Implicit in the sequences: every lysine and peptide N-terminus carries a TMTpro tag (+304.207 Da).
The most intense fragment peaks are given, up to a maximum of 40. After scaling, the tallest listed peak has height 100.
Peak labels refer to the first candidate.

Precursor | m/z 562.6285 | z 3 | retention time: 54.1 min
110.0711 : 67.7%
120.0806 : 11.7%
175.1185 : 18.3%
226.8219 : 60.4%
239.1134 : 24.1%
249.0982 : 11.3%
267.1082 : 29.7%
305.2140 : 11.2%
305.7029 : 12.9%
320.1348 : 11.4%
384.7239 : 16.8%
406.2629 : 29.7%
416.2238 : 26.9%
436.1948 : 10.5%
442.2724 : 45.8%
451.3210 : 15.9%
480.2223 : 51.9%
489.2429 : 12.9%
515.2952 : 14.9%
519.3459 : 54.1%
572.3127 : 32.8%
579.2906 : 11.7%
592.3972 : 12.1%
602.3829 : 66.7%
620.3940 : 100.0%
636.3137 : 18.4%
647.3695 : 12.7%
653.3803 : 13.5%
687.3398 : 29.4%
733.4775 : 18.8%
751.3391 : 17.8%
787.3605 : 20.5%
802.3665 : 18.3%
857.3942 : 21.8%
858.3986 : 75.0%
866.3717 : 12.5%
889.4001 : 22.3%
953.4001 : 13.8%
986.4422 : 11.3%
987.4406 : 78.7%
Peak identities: 175.12: y1 +R | 480.22: y4 +GM[+15.9949]T | 579.29: y5 +V | 636.31: y6 +G | 751.34: y7 +N[+0.9840] | 866.37: y8 +D | 953.40: y9 +S | 406.26: b1 +T | 519.35: b2 +L | 620.39: b3 +T | 733.48: b4 +I | 416.22: y4-CH4SO | 515.30: y5-CH4SO | 572.31: y6-CH4SO | 687.34: y7-CH4SO | 802.37: y8-CH4SO | 889.40: y9-CH4SO | 602.38: b3-H2O | 592.40: a3 | 305.21: cleaved tag
Proposed peptide: TLTISDN[+0.9840]GVGM[+15.9949]TR
Estimated confidence: 99%
PTMs: deamidation on N7 and oxidation on M11; Calculated monoisotopic mass: 1684.8626 Da; Precursor mass error: +0.6 ppm; Share of listed intensity explained: 51%; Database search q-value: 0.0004; Observed mass: 1684.864 Da

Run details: The digest was prepared with trypsin. Mass spectrometer: Orbitrap Fusion Lumos.